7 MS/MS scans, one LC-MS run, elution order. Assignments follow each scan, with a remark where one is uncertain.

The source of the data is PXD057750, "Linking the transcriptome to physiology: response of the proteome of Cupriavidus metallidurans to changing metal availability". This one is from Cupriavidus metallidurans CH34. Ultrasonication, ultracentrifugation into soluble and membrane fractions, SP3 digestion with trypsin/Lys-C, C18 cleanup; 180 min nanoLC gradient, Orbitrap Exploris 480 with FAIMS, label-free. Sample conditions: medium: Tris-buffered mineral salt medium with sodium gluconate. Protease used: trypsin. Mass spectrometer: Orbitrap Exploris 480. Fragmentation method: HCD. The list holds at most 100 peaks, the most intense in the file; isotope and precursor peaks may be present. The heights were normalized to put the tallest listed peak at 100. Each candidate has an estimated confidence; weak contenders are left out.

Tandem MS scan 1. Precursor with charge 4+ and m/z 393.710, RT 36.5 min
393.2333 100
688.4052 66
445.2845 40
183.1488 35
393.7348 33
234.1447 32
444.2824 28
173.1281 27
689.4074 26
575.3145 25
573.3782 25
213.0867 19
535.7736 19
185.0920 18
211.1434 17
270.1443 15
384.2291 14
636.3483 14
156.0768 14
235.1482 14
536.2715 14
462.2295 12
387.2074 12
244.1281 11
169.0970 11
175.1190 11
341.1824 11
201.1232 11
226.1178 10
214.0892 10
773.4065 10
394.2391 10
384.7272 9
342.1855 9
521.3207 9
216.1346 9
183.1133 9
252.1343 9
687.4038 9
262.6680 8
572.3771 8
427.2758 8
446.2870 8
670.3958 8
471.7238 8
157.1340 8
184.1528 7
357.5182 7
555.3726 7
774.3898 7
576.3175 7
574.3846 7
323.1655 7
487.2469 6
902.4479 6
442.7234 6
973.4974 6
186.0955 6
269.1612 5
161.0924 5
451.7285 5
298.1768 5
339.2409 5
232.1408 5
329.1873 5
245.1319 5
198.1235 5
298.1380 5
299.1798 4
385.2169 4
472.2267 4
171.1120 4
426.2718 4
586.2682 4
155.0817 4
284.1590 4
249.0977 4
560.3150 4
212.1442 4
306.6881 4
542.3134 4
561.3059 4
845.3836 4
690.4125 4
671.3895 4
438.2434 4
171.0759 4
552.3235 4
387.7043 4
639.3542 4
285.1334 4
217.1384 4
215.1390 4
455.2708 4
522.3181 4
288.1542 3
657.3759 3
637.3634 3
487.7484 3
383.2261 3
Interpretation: VTSLTPAEHDAFRK
Probability: 99%
Theoretical neutral mass: 1570.8104 Da | Backbone bonds with an ion: 8 of 13 | Residues the ladder does not order: V1-T2, L4-T5, A11-K14
Assignments: 521.3207 -> y4, 636.3483 -> y5, 773.4065 -> y6, 387.2074 -> y6^2+, 902.4479 -> y7, 451.7285 -> y7^2+, 487.2469 -> y8^2+, 535.7736 -> y9^2+, 357.5182 -> y9^3+, 201.1232 -> b2, 288.1542 -> b3, 442.7234 -> y7-H2O^2+, 183.1133 -> b2-H2O, 270.1443 -> b3-H2O, 383.2261 -> b4-H2O, 173.1281 -> a2, 298.1380 -> internal-PAE, 487.7484 -> y8^2+ M+1, 536.2715 -> y9^2+ M+1

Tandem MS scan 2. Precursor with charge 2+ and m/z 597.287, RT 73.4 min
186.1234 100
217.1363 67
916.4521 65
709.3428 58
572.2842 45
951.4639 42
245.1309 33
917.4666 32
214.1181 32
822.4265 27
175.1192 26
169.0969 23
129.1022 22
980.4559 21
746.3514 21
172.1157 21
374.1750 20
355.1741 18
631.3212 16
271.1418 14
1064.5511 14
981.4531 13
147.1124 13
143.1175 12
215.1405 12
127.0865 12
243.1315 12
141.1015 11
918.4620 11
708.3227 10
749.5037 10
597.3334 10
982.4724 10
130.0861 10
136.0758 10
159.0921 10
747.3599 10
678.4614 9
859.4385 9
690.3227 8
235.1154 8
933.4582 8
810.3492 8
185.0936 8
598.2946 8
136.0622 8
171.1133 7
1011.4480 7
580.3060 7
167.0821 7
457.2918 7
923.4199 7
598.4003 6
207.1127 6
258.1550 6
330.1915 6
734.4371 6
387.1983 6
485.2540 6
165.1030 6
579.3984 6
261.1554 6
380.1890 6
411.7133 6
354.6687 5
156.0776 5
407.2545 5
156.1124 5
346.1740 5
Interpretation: NVGLDM(ox)IEMR
Probability: 65%
Close rivals: NVGLDMIEM(ox)R (25%)
The site of the modification is ambiguous.
Assignments (first sequence): 175.1192 -> y1, 810.3492 -> y6, 980.4559 -> y8, 214.1181 -> b2, 271.1418 -> b3, 631.3212 -> y5-CH4SO, 746.3514 -> y6-CH4SO, 859.4385 -> y7-CH4SO, 916.4521 -> y8-CH4SO, 186.1234 -> a2, 747.3599 -> y6-CH4SO M+1, 981.4531 -> y8 M+1

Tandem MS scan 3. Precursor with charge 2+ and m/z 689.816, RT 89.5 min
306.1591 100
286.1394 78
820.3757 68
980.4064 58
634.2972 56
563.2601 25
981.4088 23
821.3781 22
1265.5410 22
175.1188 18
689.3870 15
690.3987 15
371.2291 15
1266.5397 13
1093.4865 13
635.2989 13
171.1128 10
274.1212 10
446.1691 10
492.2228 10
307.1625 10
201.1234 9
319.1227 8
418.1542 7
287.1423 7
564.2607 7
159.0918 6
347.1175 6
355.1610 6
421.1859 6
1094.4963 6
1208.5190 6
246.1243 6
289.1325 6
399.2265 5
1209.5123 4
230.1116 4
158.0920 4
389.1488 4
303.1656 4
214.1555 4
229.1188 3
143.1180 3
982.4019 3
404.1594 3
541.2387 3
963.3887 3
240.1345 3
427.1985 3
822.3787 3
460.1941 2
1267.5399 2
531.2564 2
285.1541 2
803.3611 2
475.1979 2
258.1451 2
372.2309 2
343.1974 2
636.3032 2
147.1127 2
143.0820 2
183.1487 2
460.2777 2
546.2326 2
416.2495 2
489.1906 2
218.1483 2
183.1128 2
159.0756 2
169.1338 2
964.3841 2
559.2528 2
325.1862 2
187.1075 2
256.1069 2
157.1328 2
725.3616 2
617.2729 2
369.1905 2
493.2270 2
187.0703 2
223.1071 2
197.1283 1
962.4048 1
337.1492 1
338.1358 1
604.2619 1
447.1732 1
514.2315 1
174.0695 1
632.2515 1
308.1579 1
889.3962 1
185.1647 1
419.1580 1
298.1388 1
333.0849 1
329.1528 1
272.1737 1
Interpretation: IGDLC(cam)WAAADMR
Probability: 99%
Theoretical neutral mass: 1377.6169 Da | Backbone bonds with an ion: 11 of 11 | Residues the ladder does not order: none
Assignments: 175.1188 -> y1, 306.1591 -> y2, 421.1859 -> y3, 492.2228 -> y4, 563.2601 -> y5, 634.2972 -> y6, 820.3757 -> y7, 980.4064 -> y8, 1093.4865 -> y9, 1208.5190 -> y10, 1265.5410 -> y11, 171.1128 -> b2, 286.1394 -> b3, 399.2265 -> b4, 559.2528 -> b5, 158.0920 -> y1-NH3, 289.1325 -> y2-NH3, 404.1594 -> y3-NH3, 475.1979 -> y4-NH3, 546.2326 -> y5-NH3, 617.2729 -> y6-NH3, 962.4048 -> y8-H2O, 963.3887 -> y8-NH3, 541.2387 -> b5-H2O, 143.1180 -> a2, 258.1451 -> a3, 371.2291 -> a4, 531.2564 -> a5, 143.0820 -> internal-AA, 159.0756 -> internal-AD-CO, 187.0703 -> internal-AD, 201.1234 -> internal-DL-CO, 229.1188 -> internal-DL, 274.1212 -> internal-LC(cam), 319.1227 -> internal-C(cam)W-CO, 347.1175 -> internal-C(cam)W, 389.1488 -> internal-DLC(cam), 418.1542 -> internal-C(cam)WA, 446.1691 -> internal-GDLC(cam), 489.1906 -> internal-C(cam)WAA, 159.0918 -> immonium W, 287.1423 -> b3 M+1, 307.1625 -> y2 M+1, 372.2309 -> a4 M+1, 419.1580 -> internal-C(cam)WA M+1, 447.1732 -> internal-GDLC(cam) M+1, 493.2270 -> y4 M+1, 564.2607 -> y5 M+1, 635.2989 -> y6 M+1, 636.3032 -> y6 M+2, 821.3781 -> y7 M+1, 822.3787 -> y7 M+2, 964.3841 -> y8-NH3 M+1, 981.4088 -> y8 M+1, 1094.4963 -> y9 M+1, 1209.5123 -> y10 M+1, 1266.5397 -> y11 M+1, 1267.5399 -> y11 M+2

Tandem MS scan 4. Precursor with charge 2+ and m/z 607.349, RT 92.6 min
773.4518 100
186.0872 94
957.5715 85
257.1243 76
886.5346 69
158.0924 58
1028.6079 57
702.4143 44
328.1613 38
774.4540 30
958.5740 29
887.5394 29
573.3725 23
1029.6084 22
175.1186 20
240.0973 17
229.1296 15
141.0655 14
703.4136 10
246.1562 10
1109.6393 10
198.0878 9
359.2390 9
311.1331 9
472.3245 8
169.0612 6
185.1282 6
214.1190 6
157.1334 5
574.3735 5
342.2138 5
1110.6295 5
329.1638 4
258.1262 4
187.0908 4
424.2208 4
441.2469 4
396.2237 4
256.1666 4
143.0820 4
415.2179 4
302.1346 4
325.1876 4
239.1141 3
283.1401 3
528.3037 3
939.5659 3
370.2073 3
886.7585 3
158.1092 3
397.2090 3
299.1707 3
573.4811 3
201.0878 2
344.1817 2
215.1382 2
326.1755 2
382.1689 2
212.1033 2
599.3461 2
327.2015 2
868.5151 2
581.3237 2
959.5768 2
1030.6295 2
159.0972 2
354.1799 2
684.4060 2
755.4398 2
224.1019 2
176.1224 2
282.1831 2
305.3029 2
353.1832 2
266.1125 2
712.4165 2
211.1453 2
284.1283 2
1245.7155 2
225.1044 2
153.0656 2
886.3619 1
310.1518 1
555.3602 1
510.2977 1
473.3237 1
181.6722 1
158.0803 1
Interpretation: NAAALAETLIAR
Probability: 99%
Theoretical neutral mass: 1212.6826 Da | Backbone bonds with an ion: 10 of 11 | Residues the ladder does not order: N1-A2
Assignments: 175.1186 -> y1, 246.1562 -> y2, 359.2390 -> y3, 472.3245 -> y4, 573.3725 -> y5, 702.4143 -> y6, 773.4518 -> y7, 886.5346 -> y8, 957.5715 -> y9, 1028.6079 -> y10, 186.0872 -> b2, 257.1243 -> b3, 328.1613 -> b4, 441.2469 -> b5, 342.2138 -> y3-NH3, 555.3602 -> y5-H2O, 684.4060 -> y6-H2O, 755.4398 -> y7-H2O, 939.5659 -> y9-H2O, 169.0612 -> b2-NH3, 239.1141 -> b3-H2O, 240.0973 -> b3-NH3, 310.1518 -> b4-H2O, 311.1331 -> b4-NH3, 424.2208 -> b5-NH3, 158.0924 -> a2, 229.1296 -> a3, 143.0820 -> internal-AA, 157.1334 -> internal-AL-CO, 185.1282 -> internal-AL, 201.0878 -> internal-AE, 214.1190 -> internal-AAA, 215.1382 -> internal-TL, 256.1666 -> internal-AAL, 302.1346 -> internal-AET, 327.2015 -> internal-AAAL, 344.1817 -> internal-ETL, 415.2179 -> internal-LAET, 159.0972 -> a2 M+1, 176.1224 -> y1 M+1, 187.0908 -> b2 M+1, 258.1262 -> b3 M+1, 329.1638 -> b4 M+1, 473.3237 -> y4 M+1, 574.3735 -> y5 M+1, 703.4136 -> y6 M+1, 774.4540 -> y7 M+1, 887.5394 -> y8 M+1, 958.5740 -> y9 M+1, 959.5768 -> y9 M+2, 1029.6084 -> y10 M+1

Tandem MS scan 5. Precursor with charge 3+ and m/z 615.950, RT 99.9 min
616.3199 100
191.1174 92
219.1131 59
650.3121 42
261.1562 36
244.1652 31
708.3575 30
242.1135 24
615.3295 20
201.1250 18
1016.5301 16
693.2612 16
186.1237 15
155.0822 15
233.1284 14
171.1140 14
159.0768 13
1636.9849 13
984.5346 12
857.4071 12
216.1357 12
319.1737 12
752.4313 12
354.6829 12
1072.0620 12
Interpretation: GPEM(ox)FDVQAFPEATYK
Probability: 60%
Assignments: 708.3575 -> y6, 354.6829 -> y6^2+, 155.0822 -> b2, 693.2612 -> b6

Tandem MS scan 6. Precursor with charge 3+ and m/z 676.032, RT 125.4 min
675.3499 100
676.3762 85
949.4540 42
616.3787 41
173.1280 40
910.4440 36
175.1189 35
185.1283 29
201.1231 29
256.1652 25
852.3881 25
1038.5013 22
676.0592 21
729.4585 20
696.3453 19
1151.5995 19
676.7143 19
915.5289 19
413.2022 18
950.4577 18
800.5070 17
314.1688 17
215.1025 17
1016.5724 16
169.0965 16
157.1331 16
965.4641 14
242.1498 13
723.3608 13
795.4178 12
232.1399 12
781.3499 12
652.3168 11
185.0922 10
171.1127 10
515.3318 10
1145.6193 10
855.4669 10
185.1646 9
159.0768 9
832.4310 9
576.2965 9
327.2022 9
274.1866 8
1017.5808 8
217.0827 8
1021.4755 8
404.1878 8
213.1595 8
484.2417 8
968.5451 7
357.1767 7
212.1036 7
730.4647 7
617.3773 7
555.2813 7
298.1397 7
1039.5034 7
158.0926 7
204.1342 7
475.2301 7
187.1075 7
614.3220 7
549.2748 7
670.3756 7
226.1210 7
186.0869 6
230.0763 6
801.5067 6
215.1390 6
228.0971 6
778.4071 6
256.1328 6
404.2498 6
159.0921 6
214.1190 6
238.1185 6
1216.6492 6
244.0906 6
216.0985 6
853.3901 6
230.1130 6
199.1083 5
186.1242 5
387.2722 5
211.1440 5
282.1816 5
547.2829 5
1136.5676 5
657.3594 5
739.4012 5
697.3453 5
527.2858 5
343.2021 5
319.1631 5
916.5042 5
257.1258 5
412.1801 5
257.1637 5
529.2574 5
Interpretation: IAAAPSLDAAETDAITQLVR
Probability: 99%
Theoretical neutral mass: 2025.0742 Da | Backbone bonds with an ion: 15 of 19 | Residues the ladder does not order: I1-A2, P5-D8
Assignments: 175.1189 -> y1, 274.1866 -> y2, 387.2722 -> y3, 515.3318 -> y4, 616.3787 -> y5, 729.4585 -> y6, 800.5070 -> y7, 915.5289 -> y8, 1016.5724 -> y9, 1145.6193 -> y10, 1216.6492 -> y11, 185.1283 -> b2, 256.1652 -> b3, 327.2022 -> b4, 739.4012 -> b8, 158.0926 -> y1-NH3, 257.1637 -> y2-NH3, 157.1331 -> a2, 214.1190 -> internal-AAA, 413.2022 -> internal-PSLD, 484.2417 -> internal-PSLDA, 617.3773 -> y5 M+1, 730.4647 -> y6 M+1, 801.5067 -> y7 M+1, 1017.5808 -> y9 M+1
Probably mixed in: HAGGESLEALLPEAFAVC(cam)R (3+), giving 723.3608 -> y6, 781.3499 -> b8, 852.3881 -> b9, 949.4540 -> y8, 965.4641 -> b10

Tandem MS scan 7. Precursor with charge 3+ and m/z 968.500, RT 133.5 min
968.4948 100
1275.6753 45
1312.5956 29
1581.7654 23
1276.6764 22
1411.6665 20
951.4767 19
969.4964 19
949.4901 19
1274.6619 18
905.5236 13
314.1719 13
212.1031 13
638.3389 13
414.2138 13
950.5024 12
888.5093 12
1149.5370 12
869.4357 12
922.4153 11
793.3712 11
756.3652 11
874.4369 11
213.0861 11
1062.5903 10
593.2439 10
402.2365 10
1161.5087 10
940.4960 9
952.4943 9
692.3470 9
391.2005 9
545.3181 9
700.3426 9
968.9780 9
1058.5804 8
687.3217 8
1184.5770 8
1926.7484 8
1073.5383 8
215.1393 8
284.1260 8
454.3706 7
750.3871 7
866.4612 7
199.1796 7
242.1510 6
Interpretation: LAEIQDQISDAMLSIPNLPHESVPTGK
Probability: 60%
Assignments: 402.2365 -> y4, 951.4767 -> y9, 1275.6753 -> y12, 638.3389 -> y12^2+, 314.1719 -> b3, 1184.5770 -> b11, 242.1510 -> y5-H2O^2+, 700.3426 -> y7-NH3, 1411.6665 -> b13-NH3, 968.4948 -> precursor^3+, 1276.6764 -> y12 M+1